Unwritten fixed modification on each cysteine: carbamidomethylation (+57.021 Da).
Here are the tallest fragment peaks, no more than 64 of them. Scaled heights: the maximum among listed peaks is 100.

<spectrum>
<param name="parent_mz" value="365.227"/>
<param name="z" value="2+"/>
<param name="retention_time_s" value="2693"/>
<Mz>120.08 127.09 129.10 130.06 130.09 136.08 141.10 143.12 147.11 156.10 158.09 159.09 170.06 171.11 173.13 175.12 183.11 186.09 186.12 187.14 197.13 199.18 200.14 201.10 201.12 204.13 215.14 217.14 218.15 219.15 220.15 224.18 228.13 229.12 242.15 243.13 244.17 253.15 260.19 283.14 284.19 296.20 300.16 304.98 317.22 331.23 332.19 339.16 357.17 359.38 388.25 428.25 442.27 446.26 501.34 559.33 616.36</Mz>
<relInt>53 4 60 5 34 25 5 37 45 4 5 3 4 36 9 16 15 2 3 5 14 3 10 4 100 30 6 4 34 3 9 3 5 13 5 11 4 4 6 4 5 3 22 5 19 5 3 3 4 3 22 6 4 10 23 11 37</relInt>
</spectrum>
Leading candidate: LGLELGK
Chance of being right: 0.65
Competing matches: LGIEIGK (0.30)
Measured neutral mass: 728.439 Da
Peaks accounted for for the first candidate: 147.11 (y1), 204.13 (y2), 317.22 (y3), 446.26 (y4), 616.36 (y6), 171.11 (b2), 284.19 (b3), 129.10 (y1-H2O), 130.09 (y1-NH3), 186.12 (y2-H2O), 428.25 (y4-H2O), 143.12 (a2), 300.16 (internal GLE)

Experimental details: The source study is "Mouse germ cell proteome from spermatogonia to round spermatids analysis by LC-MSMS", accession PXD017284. The biological source of the sample is Mus musculus. The sample: material: male germ cells; fraction: fraction 2. enzyme=trypsin. Instrument: Q Exactive HF (fragmentation by HCD).